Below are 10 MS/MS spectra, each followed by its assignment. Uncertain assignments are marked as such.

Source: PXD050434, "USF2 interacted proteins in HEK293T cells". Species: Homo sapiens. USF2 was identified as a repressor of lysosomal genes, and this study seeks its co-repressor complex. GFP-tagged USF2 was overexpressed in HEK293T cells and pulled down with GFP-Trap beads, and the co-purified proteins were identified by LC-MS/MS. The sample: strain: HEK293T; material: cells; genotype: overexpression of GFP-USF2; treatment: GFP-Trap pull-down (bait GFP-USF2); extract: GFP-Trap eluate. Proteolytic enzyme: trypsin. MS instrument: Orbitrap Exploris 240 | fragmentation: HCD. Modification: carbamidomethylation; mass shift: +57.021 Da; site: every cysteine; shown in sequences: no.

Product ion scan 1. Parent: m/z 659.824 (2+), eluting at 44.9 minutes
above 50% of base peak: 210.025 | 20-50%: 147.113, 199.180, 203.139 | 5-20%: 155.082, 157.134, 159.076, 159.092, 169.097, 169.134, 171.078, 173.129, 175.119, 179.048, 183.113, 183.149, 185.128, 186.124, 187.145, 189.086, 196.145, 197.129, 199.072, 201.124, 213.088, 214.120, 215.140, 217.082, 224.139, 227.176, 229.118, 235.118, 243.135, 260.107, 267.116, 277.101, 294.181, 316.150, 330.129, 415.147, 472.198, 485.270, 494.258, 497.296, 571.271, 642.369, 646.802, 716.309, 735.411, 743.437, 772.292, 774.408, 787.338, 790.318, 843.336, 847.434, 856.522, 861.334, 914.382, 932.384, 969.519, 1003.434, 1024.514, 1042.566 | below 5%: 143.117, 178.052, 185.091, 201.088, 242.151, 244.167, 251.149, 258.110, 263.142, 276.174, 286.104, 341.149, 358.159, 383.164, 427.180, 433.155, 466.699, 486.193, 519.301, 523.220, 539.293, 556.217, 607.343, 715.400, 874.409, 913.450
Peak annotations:
| m/z | ion |
|---|---|
| 185.128 | y2-18 |
| 189.086 | a2 |
| 199.072 | b2-18 |
| 203.139 | y2 |
| 214.120 | AAA internal |
| 217.082 | b2 |
| 286.104 | b3-18 |
| 316.150 | SEV internal |
| 330.129 | EEA internal |
| 358.159 | EVE internal |
| 415.147 | b4-18 |
| 433.155 | b4 |
| 772.292 | b7-18 |
| 790.318 | b7 |
| 843.336 | b8-18 |
| 861.334 | b8 |
| 914.382 | b9-18 |
| 932.384 | b9 |
| 1003.434 | b10 |
Assignment: SESEVEEAAAIIA
How sure: 0.99
Calculated monoisotopic mass: 1317.6300 Da
Peptide ends: one end was not made by the enzyme

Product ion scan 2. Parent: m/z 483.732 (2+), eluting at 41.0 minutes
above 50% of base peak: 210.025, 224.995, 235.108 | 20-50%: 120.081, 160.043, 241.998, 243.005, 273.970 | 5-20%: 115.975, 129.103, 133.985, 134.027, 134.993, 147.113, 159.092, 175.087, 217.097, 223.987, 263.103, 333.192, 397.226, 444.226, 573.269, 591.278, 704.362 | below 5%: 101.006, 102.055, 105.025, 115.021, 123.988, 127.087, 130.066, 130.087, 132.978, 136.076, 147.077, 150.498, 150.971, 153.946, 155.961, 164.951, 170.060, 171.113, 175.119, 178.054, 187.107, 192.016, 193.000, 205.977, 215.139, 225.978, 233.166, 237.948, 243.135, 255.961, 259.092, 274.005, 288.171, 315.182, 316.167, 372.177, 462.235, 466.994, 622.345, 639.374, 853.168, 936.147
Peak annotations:
| m/z | ion |
|---|---|
| 102.055 | immonium E |
| 120.081 | immonium F |
| 129.103 | y1-18 |
| 130.087 | y1-17 |
| 147.113 | y1 |
| 159.092 | immonium W |
| 235.108 | a2 |
| 263.103 | b2 |
| 315.182 | y2-18 |
| 316.167 | y2-17 |
| 333.192 | y2 |
| 372.177 | LEE internal |
| 444.226 | y3-18 |
| 462.235 | y3 |
| 573.269 | y4-18 |
| 591.278 | y4 |
| 704.362 | y5 |
Assignment: DFLEEWK
How sure: 0.99
Calculated monoisotopic mass: 965.4494 Da
Peptide ends: one end was not made by the enzyme

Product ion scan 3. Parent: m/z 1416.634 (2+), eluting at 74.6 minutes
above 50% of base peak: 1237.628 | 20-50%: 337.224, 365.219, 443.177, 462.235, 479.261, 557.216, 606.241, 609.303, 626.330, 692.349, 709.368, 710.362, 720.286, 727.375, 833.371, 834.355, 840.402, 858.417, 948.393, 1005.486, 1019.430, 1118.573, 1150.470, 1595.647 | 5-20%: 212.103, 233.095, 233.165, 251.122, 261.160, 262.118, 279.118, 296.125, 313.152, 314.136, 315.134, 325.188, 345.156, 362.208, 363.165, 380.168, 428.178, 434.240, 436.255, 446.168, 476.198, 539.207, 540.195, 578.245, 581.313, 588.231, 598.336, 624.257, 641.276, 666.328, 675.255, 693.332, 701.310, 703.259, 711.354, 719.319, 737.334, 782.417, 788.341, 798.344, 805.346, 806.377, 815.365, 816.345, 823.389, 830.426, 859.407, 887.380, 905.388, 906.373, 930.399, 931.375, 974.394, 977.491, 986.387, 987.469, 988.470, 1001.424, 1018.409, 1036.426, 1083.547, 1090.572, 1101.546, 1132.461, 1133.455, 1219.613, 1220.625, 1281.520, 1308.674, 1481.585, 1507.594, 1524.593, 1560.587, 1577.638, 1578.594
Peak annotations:
| m/z | ion |
|---|---|
| 212.103 | b2 |
| 296.125 | b3-17 |
| 313.152 | b3 |
| 314.136 | PTD internal |
| 325.188 | PIN internal |
| 345.156 | NFT-18 internal |
| 362.208 | y3-18 |
| 363.165 | NFT internal |
| 365.219 | PGPI internal |
| 428.178 | b4 |
| 443.177 | PTDE internal |
| 446.168 | MNEA internal |
| 479.261 | PGPIN internal |
| 539.207 | b5-18 |
| 540.195 | b5-17 |
| 557.216 | b5 |
| 606.241 | PTDEY internal |
| 626.330 | PGPINF internal |
| 703.259 | b6-17 |
| 720.286 | b6 |
| 815.365 | b7-18 |
| 816.345 | b7-17 |
| 833.371 | b7 |
| 930.399 | b8-18 |
| 931.375 | b8-17 |
| 948.393 | b8 |
| 1001.424 | b9-18 |
| 1019.430 | b9 |
| 1083.547 | y9 |
| 1132.461 | b10-18 |
| 1133.455 | b10-17 |
| 1150.470 | b10 |
| 1219.613 | y11-18 |
| 1220.625 | y11-17 |
| 1237.628 | y11 |
| 1281.520 | b11 |
| 1308.674 | y12 |
| 1507.594 | b13-17 |
| 1524.593 | b13 |
| 1577.638 | b14-18 |
| 1578.594 | b14-17 |
| 1595.647 | b14 |
Assignment: NPTDEYLDAMMNEAPGPINFTMFLT
How sure: 0.99
Calculated monoisotopic mass: 2831.2492 Da
Peptide ends: one end was not made by the enzyme

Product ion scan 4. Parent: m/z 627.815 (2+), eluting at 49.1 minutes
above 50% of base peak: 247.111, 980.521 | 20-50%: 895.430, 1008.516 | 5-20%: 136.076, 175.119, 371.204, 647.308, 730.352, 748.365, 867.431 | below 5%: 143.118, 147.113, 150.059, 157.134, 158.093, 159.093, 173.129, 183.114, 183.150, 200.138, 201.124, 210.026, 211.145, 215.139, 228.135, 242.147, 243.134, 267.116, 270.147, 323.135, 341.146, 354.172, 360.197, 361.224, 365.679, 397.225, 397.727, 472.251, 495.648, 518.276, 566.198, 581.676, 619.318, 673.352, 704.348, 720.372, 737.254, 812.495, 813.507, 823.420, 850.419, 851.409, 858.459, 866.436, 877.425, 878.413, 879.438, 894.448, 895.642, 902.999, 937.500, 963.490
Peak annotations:
| m/z | ion |
|---|---|
| 150.059 | y1 |
| 183.150 | LP-28 internal |
| 211.145 | LP internal |
| 247.111 | y2 |
| 354.172 | b3-17 |
| 360.197 | y3 |
| 365.679 | b6-18^2+ |
| 371.204 | b3 |
| 518.276 | b4 |
| 619.318 | a5 |
| 647.308 | b5 |
| 720.372 | a6 |
| 730.352 | b6-18 |
| 748.365 | b6 |
| 877.425 | b7-18 |
| 878.413 | b7-17 |
| 895.430 | b7 |
| 980.521 | a8 |
| 1008.516 | b8 |
Assignment: RVDFETFLPM
How sure: 0.99
Calculated monoisotopic mass: 1253.6114 Da
Peptide ends: one end was not made by the enzyme

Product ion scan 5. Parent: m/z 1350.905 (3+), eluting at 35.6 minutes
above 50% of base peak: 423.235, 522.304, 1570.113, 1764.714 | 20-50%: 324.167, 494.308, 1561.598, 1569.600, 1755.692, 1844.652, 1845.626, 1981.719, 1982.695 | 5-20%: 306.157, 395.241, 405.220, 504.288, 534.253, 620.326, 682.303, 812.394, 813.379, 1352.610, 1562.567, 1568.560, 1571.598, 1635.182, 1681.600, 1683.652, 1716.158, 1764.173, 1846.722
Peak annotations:
| m/z | ion |
|---|---|
| 306.157 | b3-18 |
| 324.167 | b3 |
| 395.241 | a4 |
| 405.220 | b4-18 |
| 423.235 | b4 |
| 494.308 | a5 |
| 504.288 | b5-18 |
| 522.304 | b5 |
| 1681.600 | y14 |
| 1755.692 | y30-17^2+ |
| 1844.652 | y15 |
| 1981.719 | y16 |
Assignment: HSVVVPYEPPEVGSDCTTIHYNYMCNSSCMGGMNR selected as M+2
How sure: 0.60

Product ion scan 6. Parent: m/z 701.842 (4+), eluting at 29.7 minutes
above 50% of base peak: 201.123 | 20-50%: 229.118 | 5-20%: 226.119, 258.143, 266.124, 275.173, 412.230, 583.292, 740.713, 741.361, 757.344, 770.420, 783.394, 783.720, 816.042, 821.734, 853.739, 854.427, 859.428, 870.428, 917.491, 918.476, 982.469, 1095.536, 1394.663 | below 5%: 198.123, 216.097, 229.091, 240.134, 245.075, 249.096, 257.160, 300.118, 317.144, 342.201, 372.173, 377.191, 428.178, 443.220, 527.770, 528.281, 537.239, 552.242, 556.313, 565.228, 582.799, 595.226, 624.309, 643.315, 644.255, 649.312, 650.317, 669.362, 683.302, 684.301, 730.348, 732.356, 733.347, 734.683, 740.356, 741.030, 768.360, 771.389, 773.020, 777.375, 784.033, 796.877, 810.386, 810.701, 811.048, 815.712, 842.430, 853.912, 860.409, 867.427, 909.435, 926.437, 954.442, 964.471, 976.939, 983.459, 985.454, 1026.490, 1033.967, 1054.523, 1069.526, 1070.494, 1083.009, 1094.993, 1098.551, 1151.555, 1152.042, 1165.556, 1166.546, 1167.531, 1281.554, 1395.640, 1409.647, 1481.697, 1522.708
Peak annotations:
| m/z | ion |
|---|---|
| 198.123 | PQ-28 internal |
| 201.123 | a2 |
| 226.119 | PQ internal |
| 229.118 | b2 |
| 245.075 | DE internal |
| 257.160 | y2-18 |
| 258.143 | y2-17 |
| 266.124 | QH internal |
| 275.173 | y2 |
| 300.118 | PSD internal |
| 342.201 | b3 |
| 377.191 | y7-17^2+ |
| 412.230 | y3 |
| 428.178 | QPSD internal |
| 527.770 | y9^2+ |
| 582.799 | y10-18^2+ |
| 583.292 | y10-17^2+ |
| 649.312 | y11^2+ |
| 669.362 | y6 |
| 732.356 | y13-18^2+ |
| 740.356 | y19^3+ |
| 741.361 | y13^2+ |
| 770.420 | y7 |
| 783.394 | y20^3+ |
| 796.877 | y14-17^2+ |
| 821.734 | y21^3+ |
| 853.912 | y15^2+ |
| 859.428 | y22^3+ |
| 917.491 | y8 |
| 985.454 | b8 |
| 1054.523 | y9 |
| 1098.551 | b9 |
| 1165.556 | y10-17 |
| 1481.697 | y13 |
Assignment: DILDEENRLPQPSDQHFTSAVHQK
How sure: 0.99
Calculated monoisotopic mass: 2803.3525 Da
Peptide ends: one end was not made by the enzyme

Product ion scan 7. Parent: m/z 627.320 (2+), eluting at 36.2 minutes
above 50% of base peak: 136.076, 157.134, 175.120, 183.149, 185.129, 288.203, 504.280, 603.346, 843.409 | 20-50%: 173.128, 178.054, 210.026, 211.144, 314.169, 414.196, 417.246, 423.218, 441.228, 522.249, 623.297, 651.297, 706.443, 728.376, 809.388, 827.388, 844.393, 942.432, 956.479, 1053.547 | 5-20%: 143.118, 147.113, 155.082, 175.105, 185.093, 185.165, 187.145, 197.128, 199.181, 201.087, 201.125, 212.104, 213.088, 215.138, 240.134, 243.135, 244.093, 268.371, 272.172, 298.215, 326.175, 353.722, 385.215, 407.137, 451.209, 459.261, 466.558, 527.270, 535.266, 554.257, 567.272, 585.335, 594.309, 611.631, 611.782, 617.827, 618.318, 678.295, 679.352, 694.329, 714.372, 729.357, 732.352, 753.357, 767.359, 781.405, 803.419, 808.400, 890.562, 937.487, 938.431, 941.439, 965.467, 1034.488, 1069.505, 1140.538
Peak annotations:
| m/z | ion |
|---|---|
| 157.134 | a2 |
| 175.120 | y1 |
| 185.129 | b2 |
| 288.203 | y2 |
| 298.215 | b3 |
| 417.246 | y3 |
| 423.218 | a4 |
| 451.209 | b4 |
| 504.280 | y4 |
| 522.249 | b5 |
| 535.266 | y9^2+ |
| 585.335 | y5-18 |
| 603.346 | y5 |
| 618.318 | precursor-18^2+ |
| 623.297 | a6 |
| 651.297 | b6 |
| 714.372 | y6-18 |
| 732.352 | b7-18 |
| 803.419 | y7 |
| 938.431 | y8-18 |
| 1069.505 | y9 |
| 1140.538 | y10 |
Assignment: LALEAEVSELR plus an aluminium ion in place of three protons (+23.958 Da), site not determined
How sure: 0.90

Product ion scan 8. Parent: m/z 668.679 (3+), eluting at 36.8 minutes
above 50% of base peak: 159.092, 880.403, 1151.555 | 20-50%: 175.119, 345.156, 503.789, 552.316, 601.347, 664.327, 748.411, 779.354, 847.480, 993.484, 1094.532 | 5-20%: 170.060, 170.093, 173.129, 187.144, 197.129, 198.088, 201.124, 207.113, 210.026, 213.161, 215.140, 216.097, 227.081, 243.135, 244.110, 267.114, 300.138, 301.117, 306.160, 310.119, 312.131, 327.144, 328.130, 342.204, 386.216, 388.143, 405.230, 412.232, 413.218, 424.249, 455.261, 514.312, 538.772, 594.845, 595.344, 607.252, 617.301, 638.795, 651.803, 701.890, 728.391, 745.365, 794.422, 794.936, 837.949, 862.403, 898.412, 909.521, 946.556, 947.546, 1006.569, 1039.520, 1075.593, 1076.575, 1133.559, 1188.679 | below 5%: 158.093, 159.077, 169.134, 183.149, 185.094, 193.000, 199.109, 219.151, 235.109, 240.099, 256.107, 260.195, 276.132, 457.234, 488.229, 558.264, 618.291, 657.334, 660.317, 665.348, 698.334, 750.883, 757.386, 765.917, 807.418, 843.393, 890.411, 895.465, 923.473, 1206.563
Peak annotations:
| m/z | ion |
|---|---|
| 158.093 | y1-17 |
| 175.119 | y1 |
| 198.088 | b3-18 |
| 216.097 | b3 |
| 301.117 | GQD internal |
| 312.131 | b4-18 |
| 342.204 | VLE internal |
| 386.216 | y3 |
| 424.249 | y7^2+ |
| 457.234 | DVLE internal |
| 514.312 | y4 |
| 594.845 | y10^2+ |
| 595.344 | y10^2+ iso1 |
| 601.347 | y5 |
| 701.890 | y12^2+ |
| 748.411 | y6 |
| 765.917 | y13^2+ |
| 794.422 | y14^2+ |
| 837.949 | y15^2+ |
| 847.480 | y7 |
| 946.556 | y8 |
| 1075.593 | y9 |
| 1188.679 | y10 |
Assignment: GGTNSGQDVLEVVFSKPNR
How sure: 0.99
Calculated monoisotopic mass: 2003.0072 Da
Peptide ends: one end was not made by the enzyme

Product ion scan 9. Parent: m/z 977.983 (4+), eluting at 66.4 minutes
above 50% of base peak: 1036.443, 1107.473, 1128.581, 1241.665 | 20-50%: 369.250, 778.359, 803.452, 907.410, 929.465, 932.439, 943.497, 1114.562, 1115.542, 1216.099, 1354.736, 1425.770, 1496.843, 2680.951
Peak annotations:
| m/z | ion |
|---|---|
| 369.250 | LAAI internal |
| 778.359 | b7 |
| 803.452 | y7 |
| 907.410 | b8 |
| 1036.443 | b9 |
| 1107.473 | b10 |
| 1114.562 | y20^2+ |
| 1128.581 | y10 |
| 1241.665 | y11 |
| 1354.736 | y12 |
| 1425.770 | y13 |
| 1496.843 | y14 |
Assignment: VSLDPELEEALTSASDTELCDLAAILGMHNLITNTK, carrying an aluminium ion in place of three protons (+23.958 Da) at an undetermined site
How sure: 0.40

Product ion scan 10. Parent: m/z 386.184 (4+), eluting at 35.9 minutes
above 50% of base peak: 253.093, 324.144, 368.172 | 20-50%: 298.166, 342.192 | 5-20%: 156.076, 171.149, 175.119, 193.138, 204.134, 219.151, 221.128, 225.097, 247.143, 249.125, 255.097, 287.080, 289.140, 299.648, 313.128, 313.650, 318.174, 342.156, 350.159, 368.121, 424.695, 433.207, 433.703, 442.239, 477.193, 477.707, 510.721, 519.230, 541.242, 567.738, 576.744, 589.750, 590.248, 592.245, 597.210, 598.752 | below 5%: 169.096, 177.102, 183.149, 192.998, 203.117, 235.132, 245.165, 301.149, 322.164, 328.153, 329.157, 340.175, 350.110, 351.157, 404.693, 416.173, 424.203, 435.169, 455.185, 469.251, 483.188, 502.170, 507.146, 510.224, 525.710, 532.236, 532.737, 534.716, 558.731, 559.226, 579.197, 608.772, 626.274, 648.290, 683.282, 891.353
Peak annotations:
| m/z | ion |
|---|---|
| 204.134 | y2 |
| 219.151 | a2 |
| 247.143 | b2 |
| 301.149 | y3-17 |
| 318.174 | y3 |
| 404.693 | y7^2+ |
| 532.236 | y10-18^2+ |
| 532.737 | y10-18^2+ iso1 |
| 541.242 | y10^2+ |
| 589.750 | y11-18^2+ |
| 590.248 | y11-17^2+ |
| 598.752 | y11^2+ |
| 648.290 | y12^2+ |
Assignment: FVVDGDTPLIENGK and a calcium ion in place of two protons (+37.947 Da), position not fixed by the fragments
How sure: 0.40